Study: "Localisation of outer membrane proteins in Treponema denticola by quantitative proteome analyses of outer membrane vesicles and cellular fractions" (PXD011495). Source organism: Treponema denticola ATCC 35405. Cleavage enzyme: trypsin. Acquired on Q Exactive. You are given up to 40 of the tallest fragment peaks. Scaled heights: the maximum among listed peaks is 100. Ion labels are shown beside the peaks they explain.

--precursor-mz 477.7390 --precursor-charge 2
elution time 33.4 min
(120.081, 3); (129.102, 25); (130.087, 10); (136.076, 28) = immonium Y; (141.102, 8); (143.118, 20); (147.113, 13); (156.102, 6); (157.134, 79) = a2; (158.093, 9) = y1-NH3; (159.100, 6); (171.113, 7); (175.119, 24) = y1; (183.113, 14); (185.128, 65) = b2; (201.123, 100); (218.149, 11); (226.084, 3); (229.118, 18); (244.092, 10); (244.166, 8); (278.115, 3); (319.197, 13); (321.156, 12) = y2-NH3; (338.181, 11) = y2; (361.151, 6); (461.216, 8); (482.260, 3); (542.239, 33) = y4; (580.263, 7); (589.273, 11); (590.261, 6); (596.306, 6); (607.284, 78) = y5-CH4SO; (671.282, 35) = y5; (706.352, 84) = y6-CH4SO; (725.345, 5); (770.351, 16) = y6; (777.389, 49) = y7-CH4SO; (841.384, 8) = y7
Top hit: LAVEGM(+15.99)YR
Estimated probability: 99%
PTMs: oxidation on M6
Elemental formula: C41H67N11O13S
Calculated monoisotopic mass: 953.4641 Da
Precursor error: -0.6 ppm
Matched intensity: 62%
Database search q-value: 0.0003
Protein match: Hemin-binding protein B (hbpB, Q73L11)
Residues: 82-89
Taxon: Treponema denticola
Measured neutral mass: 953.463 Da
Residues the ladder does not order: G5-M6